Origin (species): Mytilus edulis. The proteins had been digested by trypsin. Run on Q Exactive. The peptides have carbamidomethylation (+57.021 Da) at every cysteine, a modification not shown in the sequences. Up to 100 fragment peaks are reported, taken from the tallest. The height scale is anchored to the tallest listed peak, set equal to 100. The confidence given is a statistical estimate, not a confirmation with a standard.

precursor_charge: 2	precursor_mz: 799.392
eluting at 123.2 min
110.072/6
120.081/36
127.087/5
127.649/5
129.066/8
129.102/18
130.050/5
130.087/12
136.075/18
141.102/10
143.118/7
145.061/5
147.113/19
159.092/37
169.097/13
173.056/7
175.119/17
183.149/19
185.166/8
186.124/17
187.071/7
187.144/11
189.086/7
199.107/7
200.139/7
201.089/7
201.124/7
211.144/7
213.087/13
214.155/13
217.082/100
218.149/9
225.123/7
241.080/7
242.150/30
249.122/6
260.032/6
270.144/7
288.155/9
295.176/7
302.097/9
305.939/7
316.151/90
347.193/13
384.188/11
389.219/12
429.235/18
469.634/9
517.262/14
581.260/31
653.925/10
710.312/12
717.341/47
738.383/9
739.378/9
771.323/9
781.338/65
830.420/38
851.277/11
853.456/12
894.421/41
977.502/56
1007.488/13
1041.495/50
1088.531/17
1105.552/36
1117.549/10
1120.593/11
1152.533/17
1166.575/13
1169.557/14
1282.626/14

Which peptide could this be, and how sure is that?
#1 TDVLQFLAESM[+15.9949]AEK (98%)

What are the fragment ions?
217.082 (b2+); 316.151 (b3+); 781.338 (y7+); 1041.495 (y9+); 717.341 (y7-CH4SO+); 894.421 (y8+); 830.420 (y8-CH4SO+); 1105.552 (y10-CH4SO+); 120.081 (imm. F); 581.260 (y5+); 242.150 (int LQ); 147.113 (y1+); 129.102 (y1-H2O+); 429.235 (b4+); 1152.533 (y10-NH3+); 517.262 (y5-CH4SO+); 1169.557 (y10+); 1282.626 (y11+); 214.155 (int LQ-CO); 347.193 (y3+); 130.087 (y1-NH3+); 389.219 (int LQF); 288.155 (a3+); 189.086 (a2+)

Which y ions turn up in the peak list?
y1, y3, y5, y7, y8, y9, y10 and y11.